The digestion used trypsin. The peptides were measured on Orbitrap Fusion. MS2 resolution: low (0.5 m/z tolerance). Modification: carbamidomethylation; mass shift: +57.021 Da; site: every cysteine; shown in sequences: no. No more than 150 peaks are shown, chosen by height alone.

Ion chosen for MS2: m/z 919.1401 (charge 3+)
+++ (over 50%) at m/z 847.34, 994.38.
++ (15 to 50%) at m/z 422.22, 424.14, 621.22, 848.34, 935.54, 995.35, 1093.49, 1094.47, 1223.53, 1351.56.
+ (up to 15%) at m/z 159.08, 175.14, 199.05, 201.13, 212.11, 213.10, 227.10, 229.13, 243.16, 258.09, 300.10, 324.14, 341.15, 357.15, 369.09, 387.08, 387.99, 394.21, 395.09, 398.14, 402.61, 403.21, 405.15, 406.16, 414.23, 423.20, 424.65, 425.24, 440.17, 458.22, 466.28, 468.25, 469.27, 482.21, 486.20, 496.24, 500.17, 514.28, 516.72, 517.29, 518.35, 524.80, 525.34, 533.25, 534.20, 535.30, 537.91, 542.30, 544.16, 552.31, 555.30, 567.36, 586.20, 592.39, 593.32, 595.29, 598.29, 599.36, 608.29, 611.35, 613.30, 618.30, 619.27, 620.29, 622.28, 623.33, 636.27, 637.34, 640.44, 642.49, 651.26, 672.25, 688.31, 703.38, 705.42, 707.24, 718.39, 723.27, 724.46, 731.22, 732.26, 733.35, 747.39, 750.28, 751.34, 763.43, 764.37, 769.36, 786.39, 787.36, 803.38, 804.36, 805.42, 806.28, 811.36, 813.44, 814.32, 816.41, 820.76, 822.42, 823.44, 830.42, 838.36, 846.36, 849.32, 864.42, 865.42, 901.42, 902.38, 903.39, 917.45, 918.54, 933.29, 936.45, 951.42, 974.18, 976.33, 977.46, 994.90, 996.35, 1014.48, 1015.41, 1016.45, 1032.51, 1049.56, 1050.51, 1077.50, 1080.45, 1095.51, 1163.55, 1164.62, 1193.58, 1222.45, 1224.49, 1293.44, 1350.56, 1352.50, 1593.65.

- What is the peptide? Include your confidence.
  VEPNPILTSVIIEGAEVFPESETER (near certain, 99%)

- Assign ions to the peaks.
  y_1+: 175.14
a_2+: 201.13
b_2+: 229.13
y_3-H2O+: 387.08
y_3+: 405.15
y_3+ isotope: 406.16
b_4-H2O+: 422.22
y_7++: 424.14
b_4+: 440.17
y_5+: 621.22
y_6+: 750.28
b_7+: 763.43
b_16-H2O++ or b_16-NH3++: 823.44
y_7+: 847.34
y_7+ isotope: 848.34
b_8+: 864.42
b_8+ isotope: 865.42
b_9+: 951.42
y_8+: 994.38
b_10-H2O+: 1032.51
b_10+: 1050.51
y_9+: 1093.49
b_11+: 1163.55
y_10+: 1222.45
y_12+: 1350.56

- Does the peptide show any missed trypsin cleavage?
  No missed sites.

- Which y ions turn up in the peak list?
  y1, y3, y5, y6, y7, y8, y9, y10 and y12.